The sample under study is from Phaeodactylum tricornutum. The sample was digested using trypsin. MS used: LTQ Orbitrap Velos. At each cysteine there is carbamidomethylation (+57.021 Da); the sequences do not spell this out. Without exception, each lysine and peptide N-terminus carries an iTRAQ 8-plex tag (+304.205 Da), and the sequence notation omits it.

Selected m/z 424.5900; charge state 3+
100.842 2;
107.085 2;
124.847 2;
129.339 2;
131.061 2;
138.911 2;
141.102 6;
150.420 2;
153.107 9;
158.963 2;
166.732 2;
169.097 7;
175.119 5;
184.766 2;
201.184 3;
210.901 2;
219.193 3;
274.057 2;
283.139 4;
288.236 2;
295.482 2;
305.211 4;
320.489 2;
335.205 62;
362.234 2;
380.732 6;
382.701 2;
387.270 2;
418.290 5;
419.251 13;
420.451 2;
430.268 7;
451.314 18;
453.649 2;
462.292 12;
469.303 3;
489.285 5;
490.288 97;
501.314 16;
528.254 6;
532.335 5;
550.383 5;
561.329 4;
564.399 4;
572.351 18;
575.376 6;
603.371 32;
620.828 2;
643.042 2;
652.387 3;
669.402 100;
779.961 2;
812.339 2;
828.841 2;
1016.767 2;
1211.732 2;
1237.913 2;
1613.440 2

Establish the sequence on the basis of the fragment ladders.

The precursor, m/z 424.5900 with charge state 3+, has neutral mass 1270.748 Da.

Start at 19.018 (water plus a proton) and follow the y series from the C-terminus:
y1 175.119: +156.101 = R
y3 387.270: +212.151 = maybe L/I + V; order not shown
y4 501.314: +114.044 = N
y5 572.351: +71.037 = A
y6 669.402: +97.051 = P
MH+ exceeds the last y ion by 602.35, corresponding to a gap, not read here

b series, N-terminal end first, starting from the mass of a proton (1.007):
b1 362.234: +361.227 = G with the terminal +304.21
b2 419.251: +57.017 = G
b3 490.288: +71.037 = A
b4 603.371: +113.083 = L/I

Combined: GGALPAN[212.151]R. These steps give only the mass of each gap. Read L as L or I.

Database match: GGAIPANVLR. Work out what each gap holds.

VL accounts for the 212.151 gap (calc. 212.152).
Peptide mass: 1270.766 Da (calculated).

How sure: 90%
Fragment annotation: 141.10 -> internal PA-CO, 169.10 -> internal PA, 175.12 -> y_1, 283.14 -> internal PAN, 305.21 -> tag ion, 335.21 -> y_6++, 362.23 -> b_1, 387.27 -> y_3, 419.25 -> b_2, 462.29 -> a_3, 490.29 -> b_3, 501.31 -> y_4, 572.35 -> y_5, 575.38 -> a_4, 603.37 -> b_4, 669.40 -> y_6